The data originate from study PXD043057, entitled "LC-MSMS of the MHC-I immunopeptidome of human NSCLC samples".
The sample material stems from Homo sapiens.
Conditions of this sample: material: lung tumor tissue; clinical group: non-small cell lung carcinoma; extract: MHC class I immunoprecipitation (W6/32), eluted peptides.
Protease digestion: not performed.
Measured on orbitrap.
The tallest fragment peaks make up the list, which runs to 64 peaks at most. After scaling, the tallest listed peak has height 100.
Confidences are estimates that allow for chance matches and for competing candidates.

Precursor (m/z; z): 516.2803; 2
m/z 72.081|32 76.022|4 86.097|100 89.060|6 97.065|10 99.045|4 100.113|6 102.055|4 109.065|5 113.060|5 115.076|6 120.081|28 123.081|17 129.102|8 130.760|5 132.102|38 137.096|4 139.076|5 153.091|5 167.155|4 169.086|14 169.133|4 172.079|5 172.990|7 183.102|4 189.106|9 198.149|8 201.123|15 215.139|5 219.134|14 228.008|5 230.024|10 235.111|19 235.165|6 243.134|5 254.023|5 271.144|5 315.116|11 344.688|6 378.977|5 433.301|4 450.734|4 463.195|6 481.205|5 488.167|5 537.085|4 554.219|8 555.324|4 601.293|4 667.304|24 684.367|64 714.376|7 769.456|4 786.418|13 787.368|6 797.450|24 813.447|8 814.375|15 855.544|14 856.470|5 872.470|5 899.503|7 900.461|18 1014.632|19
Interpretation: LERGVEICI, 99%
Molecular formula: C44H78N12O14S; Theoretical neutral mass: 1030.5481 Da; Precursor error: -2.0 ppm; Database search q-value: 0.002; Observed mass: 1030.546 Da
Assigned peaks: L/I immonium = 86.097 | b6 = 684.367 | y1 = 132.102 | V immonium = 72.081 | b7 = 797.450 | y2 = 235.111 | b8 = 900.461 | a8 = 872.470 | a2 = 215.139 | b2 = 243.134 | b8 2+ = 450.734 | E immonium = 102.055 | a7 = 769.456 | b5 = 555.324